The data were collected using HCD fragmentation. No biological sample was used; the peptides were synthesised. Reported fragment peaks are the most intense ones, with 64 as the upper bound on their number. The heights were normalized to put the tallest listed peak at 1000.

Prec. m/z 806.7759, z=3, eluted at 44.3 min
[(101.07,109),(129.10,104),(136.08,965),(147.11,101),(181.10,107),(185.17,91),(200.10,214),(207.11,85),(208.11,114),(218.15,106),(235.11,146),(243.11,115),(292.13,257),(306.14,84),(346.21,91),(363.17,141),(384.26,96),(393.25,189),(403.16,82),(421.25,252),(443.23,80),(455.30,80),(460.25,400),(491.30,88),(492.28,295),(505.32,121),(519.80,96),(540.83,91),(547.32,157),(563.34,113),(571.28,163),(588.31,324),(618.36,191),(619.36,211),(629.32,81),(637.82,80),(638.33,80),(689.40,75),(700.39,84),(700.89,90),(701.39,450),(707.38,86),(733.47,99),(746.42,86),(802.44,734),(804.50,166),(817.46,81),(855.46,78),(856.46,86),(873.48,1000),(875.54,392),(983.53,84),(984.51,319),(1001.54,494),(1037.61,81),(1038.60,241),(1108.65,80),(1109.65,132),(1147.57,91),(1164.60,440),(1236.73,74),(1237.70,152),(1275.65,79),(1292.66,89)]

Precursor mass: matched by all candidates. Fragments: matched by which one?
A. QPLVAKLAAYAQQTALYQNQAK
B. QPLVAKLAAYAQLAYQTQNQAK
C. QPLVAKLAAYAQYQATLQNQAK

It is C, QPLVAKLAAYAQYQATLQNQAK.

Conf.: 99%
Explained peaks:
| m/z | ion |
|---|---|
| 147.11 | y1 |
| 218.15 | y2 |
| 346.21 | y3 |
| 460.25 | y4 |
| 588.31 | y5 |
| 701.39 | y6 |
| 802.44 | y7 |
| 873.48 | y8 |
| 1001.54 | y9 |
| 1164.60 | y10 |
| 1292.66 | y11 |
| 129.10 | y1-H2O |
| 443.23 | y4-NH3 |
| 571.28 | y5-NH3 |
| 855.46 | y8-H2O |
| 856.46 | y8-NH3 |
| 983.53 | y9-H2O |
| 984.51 | y9-NH3 |
| 1147.57 | y10-NH3 |
| 637.82 | y11-H2O^2+ |
| 638.33 | y11-NH3^2+ |
| 208.11 | b2-H2O |
| 421.25 | b4-NH3 |
| 491.30 | b5-H2O |
| 492.28 | b5-NH3 |
| 733.47 | b7-NH3 |
| 804.50 | b8-NH3 |
| 875.54 | b9-NH3 |
| 1037.61 | b10-H2O |
| 1038.60 | b10-NH3 |
| 519.80 | b10-NH3^2+ |
| 1108.65 | b11-H2O |
| 1109.65 | b11-NH3 |
| 1237.70 | b12-NH3 |
| 700.39 | b13-H2O^2+ |
| 101.07 | a1 |
| 200.10 | int(AQ) |
| 207.11 | int(AY-CO) |
| 235.11 | int(AY) |
| 243.11 | int(QN) |
| 292.13 | int(QY) |
| 306.14 | int(AAY) |
| 363.17 | int(YAQ) |
| 384.26 | int(AKLA) |
| 136.08 | Imm-Y |
| 700.89 | b13-H2O^2+ 13C |